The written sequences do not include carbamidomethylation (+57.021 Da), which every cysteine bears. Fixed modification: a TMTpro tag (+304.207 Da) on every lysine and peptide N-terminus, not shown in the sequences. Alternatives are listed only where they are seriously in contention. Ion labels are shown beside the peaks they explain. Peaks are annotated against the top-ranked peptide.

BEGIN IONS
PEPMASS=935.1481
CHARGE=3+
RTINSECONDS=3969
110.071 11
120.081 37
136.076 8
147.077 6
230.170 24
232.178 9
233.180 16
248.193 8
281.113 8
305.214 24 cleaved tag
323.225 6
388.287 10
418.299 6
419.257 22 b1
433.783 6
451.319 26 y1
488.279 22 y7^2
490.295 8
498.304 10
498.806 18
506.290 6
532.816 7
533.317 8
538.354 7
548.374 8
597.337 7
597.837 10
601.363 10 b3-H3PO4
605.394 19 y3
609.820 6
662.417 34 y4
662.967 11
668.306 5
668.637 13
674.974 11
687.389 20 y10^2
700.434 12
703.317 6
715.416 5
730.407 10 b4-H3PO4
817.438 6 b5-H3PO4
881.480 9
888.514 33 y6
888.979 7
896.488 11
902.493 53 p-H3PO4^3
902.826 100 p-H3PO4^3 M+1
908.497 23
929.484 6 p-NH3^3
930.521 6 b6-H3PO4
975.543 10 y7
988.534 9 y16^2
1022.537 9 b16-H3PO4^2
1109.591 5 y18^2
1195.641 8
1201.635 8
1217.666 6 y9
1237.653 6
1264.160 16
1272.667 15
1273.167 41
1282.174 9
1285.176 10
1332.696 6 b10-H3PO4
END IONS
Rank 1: NS(+79.97)LESISSIDRELSPEGPGK
Match probability: 80%
Runners-up: NSLES(+79.97)ISSIDRELSPEGPGK (confidence 15%)
Protein: Protein scribble homolog (SCRIB, Q14160)
Measured neutral mass: 2802.422 Da

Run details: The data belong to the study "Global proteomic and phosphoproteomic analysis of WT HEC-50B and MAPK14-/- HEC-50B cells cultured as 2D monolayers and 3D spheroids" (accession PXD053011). This sample is of Homo sapiens origin. Protein digestion was performed with trypsin. Tandem mass spectra were obtained on Orbitrap Exploris 480 by means of HCD fragmentation.